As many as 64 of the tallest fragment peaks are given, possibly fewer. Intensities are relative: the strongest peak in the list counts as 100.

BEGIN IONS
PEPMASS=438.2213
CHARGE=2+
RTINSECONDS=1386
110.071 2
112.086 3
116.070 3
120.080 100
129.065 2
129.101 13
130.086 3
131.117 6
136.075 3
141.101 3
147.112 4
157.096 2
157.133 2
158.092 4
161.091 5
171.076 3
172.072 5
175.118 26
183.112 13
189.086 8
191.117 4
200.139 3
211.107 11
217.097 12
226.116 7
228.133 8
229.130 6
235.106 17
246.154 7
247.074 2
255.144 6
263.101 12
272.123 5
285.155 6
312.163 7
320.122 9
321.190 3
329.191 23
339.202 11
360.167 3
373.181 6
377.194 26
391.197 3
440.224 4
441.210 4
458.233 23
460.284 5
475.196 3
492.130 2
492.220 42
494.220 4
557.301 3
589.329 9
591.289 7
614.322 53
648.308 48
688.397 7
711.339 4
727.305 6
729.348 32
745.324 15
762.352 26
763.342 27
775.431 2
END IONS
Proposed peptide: LNGVDMAR
Estimated confidence: high, 99%
Also possible: none in contention
Calculated monoisotopic mass: 874.4331 Da; Error: -5.7 ppm; Backbone bonds with an ion: 7 of 7; Observed mass: 874.428 Da; Order not shown by the fragments: none
Peak labels: immonium R-NH3 = 112.086, y1-NH3 = 158.092, y1 = 175.118, a2 = 200.139, b2-NH3 = 211.107, b2 = 228.133, y2-NH3 = 229.130, y2 = 246.154, internal-GVD = 272.123, b3 = 285.155, y3-NH3 = 360.167, y3 = 377.194, y4-NH3 = 475.196, y4 = 492.220, y5 = 591.289, y6 = 648.308, y7-NH3 = 745.324, y7 = 762.352

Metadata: The protease here was trypsin. Instrument and fragmentation method: Orbitrap Exploris 480, HCD.